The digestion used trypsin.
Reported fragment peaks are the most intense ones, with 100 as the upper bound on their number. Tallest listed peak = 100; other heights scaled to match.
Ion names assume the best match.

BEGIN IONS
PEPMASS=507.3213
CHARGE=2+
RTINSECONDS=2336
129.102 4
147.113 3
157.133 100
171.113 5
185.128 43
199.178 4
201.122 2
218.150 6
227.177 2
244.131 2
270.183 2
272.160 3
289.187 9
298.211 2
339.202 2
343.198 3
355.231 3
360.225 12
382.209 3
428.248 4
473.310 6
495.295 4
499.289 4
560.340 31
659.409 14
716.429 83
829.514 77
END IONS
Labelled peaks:
y1-H2O: 129.102
y1: 147.113
a2: 157.133
internal LG: 171.113
b2: 185.128
internal IL-CO: 199.178
y2-NH3: 201.122
y2: 218.150
internal IL: 227.177
internal GVS: 244.131
internal LGV: 270.183
y3-NH3: 272.160
y3: 289.187
b3: 298.211
y4-NH3: 343.198
b4: 355.231
y4: 360.225
y5: 473.310
y6: 560.340
y7: 659.409
y8: 716.429
y9: 829.514
Peptide call: AILGVSLAAAK
ID confidence: 99%
Other contenders: none
Modified residues: none
Formula: C46H84N12O13
Calculated monoisotopic mass: 1012.6281 Da
Share of listed intensity explained: 96%
Bonds covered: 9 of 10
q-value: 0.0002
Measured neutral mass: 1012.628 Da